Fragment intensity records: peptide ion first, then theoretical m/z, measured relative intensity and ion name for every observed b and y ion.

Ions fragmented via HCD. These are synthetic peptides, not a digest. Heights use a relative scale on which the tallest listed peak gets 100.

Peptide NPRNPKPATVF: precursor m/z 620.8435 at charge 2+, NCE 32
166.086 [18.99] <y1>
265.155 [10.00] <y2>
354.201 [5.00] <b6++>
368.204 [10.00] <b3>
402.727 [9.00] <b7++>
438.246 [12.00] <b8++>
482.247 [23.00] <b4>
488.770 [20.00] <b9++>
515.296 [18.01] <y9++>
534.292 [21.00] <y5>
538.304 [39.99] <b10++>
579.300 [9.00] <b5>
707.395 [100.00] <b6>
875.485 [12.00] <b8>

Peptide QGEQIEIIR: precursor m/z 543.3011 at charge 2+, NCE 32
175.119 [29.00] <y1>
186.087 [7.00] <b2>
288.203 [30.00] <y2>
315.130 [25.00] <b3>
322.211 [1.00] <y5++>
401.287 [34.01] <y3>
443.188 [2.00] <b4>
530.330 [100.00] <y4>
643.414 [56.98] <y5>
771.472 [26.00] <y6>
900.515 [18.99] <y7>
957.536 [17.00] <y8>

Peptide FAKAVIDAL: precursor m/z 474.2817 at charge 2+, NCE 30
132.102 [100.00] <y1>
203.139 [46.88] <y2>
219.113 [10.42] <b2>
318.166 [5.21] <y3>
347.208 [5.21] <b3>
373.216 [28.12] <b7++>
408.734 [4.17] <b8++>
418.245 [26.05] <b4>
431.250 [3.12] <y4>
517.313 [41.67] <b5>
630.397 [26.05] <b6>
729.451 [11.46] <y7>
745.424 [60.40] <b7>
800.488 [4.17] <y8>
816.461 [39.58] <b8>

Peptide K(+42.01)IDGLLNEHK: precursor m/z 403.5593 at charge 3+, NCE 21
142.589 [2.00] <y2++>
147.113 [6.00] <y1>
264.132 [8.00] <y4++>
284.172 [8.00] <y2>
284.197 [11.00] <b2>
320.674 [23.00] <y5++>
341.710 [1.00] <b6++>
377.216 [3.00] <y6++>
399.224 [9.00] <b3>
405.727 [20.00] <y7++>
413.214 [9.00] <y3>
456.245 [50.98] <b4>
463.241 [100.00] <y8++>
519.783 [36.01] <y9++>
527.257 [77.00] <y4>
531.783 [3.00] <b9++>
569.329 [50.00] <b5>
640.341 [31.01] <y5>
682.413 [4.00] <b6>
753.425 [1.00] <y6>
810.447 [3.00] <y7>
925.474 [3.00] <y8>

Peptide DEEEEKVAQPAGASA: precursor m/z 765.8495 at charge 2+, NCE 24
177.087 [20.00] <y2>
245.077 [7.00] <b2>
248.124 [3.00] <y3>
305.146 [5.00] <y4>
374.119 [6.00] <b3>
376.183 [2.00] <y5>
473.235 [100.00] <y6>
503.162 [5.00] <b4>
529.735 [5.00] <b9++>
578.262 [7.00] <b10++>
601.294 [12.00] <y7>
613.780 [7.00] <b11++>
632.205 [6.00] <b5>
642.291 [18.01] <b12++>
643.815 [1.00] <y13++>
672.331 [3.00] <y8>
677.810 [14.00] <b13++>
721.326 [7.00] <b14++>
760.300 [3.00] <b6>
771.400 [2.00] <y9>
859.368 [10.00] <b7>
899.495 [4.00] <y10>
930.405 [18.99] <b8>
1028.537 [3.00] <y11>
1058.464 [58.98] <b9>
1155.516 [2.00] <b10>
1157.580 [2.00] <y12>
1226.554 [7.00] <b11>
1283.575 [3.00] <b12>
1354.612 [3.00] <b13>

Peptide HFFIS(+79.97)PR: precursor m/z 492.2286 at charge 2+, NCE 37
175.119 [50.00] <y1>
272.172 [100.00] <y2>
285.135 [83.01] <b2>
432.203 [7.00] <b3>